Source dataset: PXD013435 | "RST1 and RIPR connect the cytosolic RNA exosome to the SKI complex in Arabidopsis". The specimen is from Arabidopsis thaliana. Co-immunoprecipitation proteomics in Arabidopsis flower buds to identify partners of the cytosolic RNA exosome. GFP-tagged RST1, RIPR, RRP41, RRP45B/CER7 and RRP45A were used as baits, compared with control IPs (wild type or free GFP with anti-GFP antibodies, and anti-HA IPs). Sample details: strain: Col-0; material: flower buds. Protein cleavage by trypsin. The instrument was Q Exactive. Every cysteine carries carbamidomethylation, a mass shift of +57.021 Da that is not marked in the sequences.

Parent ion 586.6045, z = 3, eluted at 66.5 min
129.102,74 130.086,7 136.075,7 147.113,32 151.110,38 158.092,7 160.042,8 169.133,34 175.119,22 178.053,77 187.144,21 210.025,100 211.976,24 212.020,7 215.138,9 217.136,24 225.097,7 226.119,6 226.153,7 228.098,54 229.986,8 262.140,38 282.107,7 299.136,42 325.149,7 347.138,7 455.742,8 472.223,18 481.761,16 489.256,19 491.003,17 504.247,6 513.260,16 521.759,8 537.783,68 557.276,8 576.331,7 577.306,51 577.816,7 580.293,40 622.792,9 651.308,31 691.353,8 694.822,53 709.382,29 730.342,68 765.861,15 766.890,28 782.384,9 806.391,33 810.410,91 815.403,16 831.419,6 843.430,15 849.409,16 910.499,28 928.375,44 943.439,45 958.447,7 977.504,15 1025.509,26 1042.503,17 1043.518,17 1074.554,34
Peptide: [+42.0106]-ANAASGMAVHDDCKLR - very high, 99%
Elemental formula: C70H116N24O25S2; Calculated mass: 1756.7985 Da; Explained intensity: 28%; Order not fixed by the main ion series: A1-N2, C13-L15
Assignments:
mz,ion
175.119,y1
576.331,y4
691.353,y5
806.391,y6
943.439,y7
472.223,y7++
1042.503,y8
521.759,y8++
557.276,y9++
622.792,y10++
651.308,y11++
694.822,y12++
730.342,y13++
765.861,y14++
228.098,b2
299.136,b3
158.092,y1-NH3
282.107,b3-NH3
347.138,ASGM internal